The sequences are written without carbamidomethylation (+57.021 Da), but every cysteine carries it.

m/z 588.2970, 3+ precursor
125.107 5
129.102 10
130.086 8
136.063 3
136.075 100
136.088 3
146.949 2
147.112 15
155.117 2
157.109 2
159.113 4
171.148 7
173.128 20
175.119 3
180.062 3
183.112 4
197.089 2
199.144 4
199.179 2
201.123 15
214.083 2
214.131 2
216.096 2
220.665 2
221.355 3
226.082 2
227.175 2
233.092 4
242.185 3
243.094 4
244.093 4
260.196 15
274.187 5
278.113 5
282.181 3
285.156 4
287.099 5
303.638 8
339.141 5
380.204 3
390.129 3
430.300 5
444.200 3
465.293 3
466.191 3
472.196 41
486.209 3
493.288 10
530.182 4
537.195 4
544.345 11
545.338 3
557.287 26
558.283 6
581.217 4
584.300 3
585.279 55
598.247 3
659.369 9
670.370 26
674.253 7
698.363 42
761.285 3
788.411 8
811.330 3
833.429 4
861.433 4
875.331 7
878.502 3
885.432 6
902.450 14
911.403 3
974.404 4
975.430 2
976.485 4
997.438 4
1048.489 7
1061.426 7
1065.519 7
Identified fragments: no assignments
Top hit: no peptide assigned
Neutral mass: 1761.869 Da

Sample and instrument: Organisms in this study: Caenorhabditis elegans and Homo sapiens. The sample was digested using trypsin. Spectra were acquired by HCD fragmentation; the instrument was Q Exactive HF.